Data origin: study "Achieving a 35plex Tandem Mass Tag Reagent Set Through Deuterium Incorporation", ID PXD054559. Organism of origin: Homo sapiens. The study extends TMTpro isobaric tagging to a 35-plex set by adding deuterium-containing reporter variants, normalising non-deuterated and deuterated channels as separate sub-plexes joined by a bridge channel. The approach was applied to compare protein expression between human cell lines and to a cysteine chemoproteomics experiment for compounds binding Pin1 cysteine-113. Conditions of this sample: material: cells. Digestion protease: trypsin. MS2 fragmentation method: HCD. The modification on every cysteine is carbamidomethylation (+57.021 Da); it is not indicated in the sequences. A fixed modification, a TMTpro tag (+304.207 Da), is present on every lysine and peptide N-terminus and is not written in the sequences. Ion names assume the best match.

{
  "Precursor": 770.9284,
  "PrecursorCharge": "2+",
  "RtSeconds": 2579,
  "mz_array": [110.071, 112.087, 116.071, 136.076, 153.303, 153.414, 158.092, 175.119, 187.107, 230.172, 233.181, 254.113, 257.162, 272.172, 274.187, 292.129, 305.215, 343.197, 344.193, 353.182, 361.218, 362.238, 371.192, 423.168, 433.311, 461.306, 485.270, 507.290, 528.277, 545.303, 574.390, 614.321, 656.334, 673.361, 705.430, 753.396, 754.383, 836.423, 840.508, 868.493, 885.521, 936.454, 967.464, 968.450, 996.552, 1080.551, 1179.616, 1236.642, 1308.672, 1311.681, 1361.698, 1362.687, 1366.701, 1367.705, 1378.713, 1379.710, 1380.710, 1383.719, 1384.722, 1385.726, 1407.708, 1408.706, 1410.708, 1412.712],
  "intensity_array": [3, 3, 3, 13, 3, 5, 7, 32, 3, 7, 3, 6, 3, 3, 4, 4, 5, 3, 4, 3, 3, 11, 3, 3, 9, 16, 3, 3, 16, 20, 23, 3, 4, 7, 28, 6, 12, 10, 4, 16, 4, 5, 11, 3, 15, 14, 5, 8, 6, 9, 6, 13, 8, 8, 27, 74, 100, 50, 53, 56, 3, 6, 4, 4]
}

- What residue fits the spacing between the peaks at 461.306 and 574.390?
  The residue matching the gap of 113.084 is leucine or isoleucine (L/I), residue mass 113.084.

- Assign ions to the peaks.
  175.119 = y1, 274.187 = y2, 361.218 = y3, 545.303 = y5, 673.361 = y6, 836.423 = y7, 967.464 = y8, 1080.551 = y9, 1179.616 = y10, 362.238 = b1, 461.306 = b2, 574.390 = b3, 705.430 = b4, 868.493 = b5, 996.552 = b6, 158.092 = y1-17, 257.162 = y2-17, 344.193 = y3-17, 528.277 = y5-17, 656.334 = y6-17, 433.311 = a2, 371.192 = int PSSV, 423.168 = int MYQ, 112.087 = imm R-17, 136.076 = imm Y, 305.215 = cleaved tag

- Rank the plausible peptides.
  GVLMYQPSSVR
Estimated probability: 0.99

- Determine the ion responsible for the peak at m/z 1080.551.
  The peak at m/z 1080.551 comes from y9, that is, the last 9 residues (LMYQPSSVR), charge 1+.

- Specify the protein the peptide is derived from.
  E3 SUMO-protein ligase PIAS2 (PIAS2, O75928), residues 503 to 513.

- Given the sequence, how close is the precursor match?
  The mass error is +1.2 ppm, as the calculated m/z is 770.9275.